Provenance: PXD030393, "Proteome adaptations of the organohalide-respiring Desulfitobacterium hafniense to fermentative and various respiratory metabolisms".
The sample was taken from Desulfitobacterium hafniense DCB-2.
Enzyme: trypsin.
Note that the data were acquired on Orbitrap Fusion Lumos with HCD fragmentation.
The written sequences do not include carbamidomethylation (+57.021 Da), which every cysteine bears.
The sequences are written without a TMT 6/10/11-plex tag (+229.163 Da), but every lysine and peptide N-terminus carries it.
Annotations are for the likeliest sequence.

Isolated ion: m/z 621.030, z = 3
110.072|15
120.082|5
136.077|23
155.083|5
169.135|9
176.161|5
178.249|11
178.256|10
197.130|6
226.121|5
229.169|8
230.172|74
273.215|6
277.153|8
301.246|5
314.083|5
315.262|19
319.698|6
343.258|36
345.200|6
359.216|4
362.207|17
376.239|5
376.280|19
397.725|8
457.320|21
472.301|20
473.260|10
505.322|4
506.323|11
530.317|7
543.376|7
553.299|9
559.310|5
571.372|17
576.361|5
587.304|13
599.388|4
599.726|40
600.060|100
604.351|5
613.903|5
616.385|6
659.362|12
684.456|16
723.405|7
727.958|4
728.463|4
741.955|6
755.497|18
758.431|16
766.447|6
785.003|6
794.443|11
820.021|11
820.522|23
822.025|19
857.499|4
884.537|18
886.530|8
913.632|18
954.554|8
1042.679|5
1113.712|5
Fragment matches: {"y1 +K": 376.280, "y3 +N[Ammonia-loss]G": 530.317, "y4 +E": 659.362, "y5 +V": 758.431, "y6 +V": 857.499, "y7 +P": 954.554, "b1 +E": 359.216, "b3 +HG": 553.299, "b3²⁺": 277.153, "b5 +IG": 723.405, "b5²⁺": 362.207, "b6 +A": 794.443, "b6²⁺": 397.725, "a6": 766.447, "H immonium": 110.072, "whole tag": 230.172}
Assignment: EHGIGALPVVEN[Ammonia-loss]GK - 0.70 or something else - 0.30
Measured neutral mass: 1860.068 Da